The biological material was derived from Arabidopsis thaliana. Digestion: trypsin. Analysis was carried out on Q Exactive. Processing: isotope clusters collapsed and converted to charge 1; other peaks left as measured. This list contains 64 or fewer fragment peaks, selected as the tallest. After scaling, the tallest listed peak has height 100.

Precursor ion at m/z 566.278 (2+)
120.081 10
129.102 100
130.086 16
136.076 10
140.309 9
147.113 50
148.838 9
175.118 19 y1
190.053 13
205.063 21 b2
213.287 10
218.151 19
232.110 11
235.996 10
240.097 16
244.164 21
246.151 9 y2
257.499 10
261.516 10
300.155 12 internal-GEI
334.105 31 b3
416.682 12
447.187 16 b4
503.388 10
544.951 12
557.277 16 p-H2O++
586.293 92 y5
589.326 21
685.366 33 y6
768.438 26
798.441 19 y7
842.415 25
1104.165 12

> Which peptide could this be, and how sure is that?
M(ox)GEIVPENAR [firm]

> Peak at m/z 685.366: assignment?
The m/z 685.366 peak is y6, meaning the last 6 residues (VPENAR), charge 1+.

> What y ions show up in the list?
y1, y2, y5, y6 and y7.

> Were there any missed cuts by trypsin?
None were missed.